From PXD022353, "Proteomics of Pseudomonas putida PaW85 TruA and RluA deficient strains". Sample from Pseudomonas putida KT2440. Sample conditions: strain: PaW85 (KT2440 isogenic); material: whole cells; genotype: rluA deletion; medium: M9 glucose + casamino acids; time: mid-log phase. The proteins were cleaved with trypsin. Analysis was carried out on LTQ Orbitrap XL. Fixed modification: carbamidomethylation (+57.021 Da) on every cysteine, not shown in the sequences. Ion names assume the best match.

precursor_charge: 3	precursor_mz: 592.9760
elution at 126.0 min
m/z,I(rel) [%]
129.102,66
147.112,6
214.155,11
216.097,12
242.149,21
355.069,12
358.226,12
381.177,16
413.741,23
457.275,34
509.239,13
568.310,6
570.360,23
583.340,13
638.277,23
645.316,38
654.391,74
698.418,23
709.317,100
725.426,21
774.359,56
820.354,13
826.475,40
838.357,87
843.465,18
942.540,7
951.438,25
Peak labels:
- y1, 147.112
- y3, 381.177
- y4, 509.239
- y5, 638.277
- y6, 709.317
- y7, 838.357
- y8, 951.438
- b2, 216.097
- b4, 457.275
- b5, 570.360
- b6, 698.418
- b7, 826.475
- b7 2+, 413.741
- y1-H2O, 129.102
- y6-CH4SO, 645.316
- y7-CH4SO, 774.359
- y7-H2O, 820.354
- int. IQ-CO, 214.155
- int. IQ, 242.149
Matches:
#1 TNKIIQQLEAEQM(+15.99)SK, probability 0.50
#2 TNKIIQQIEAEQM(+15.99)SK, probability 0.50
Neutral mass: 1775.906 Da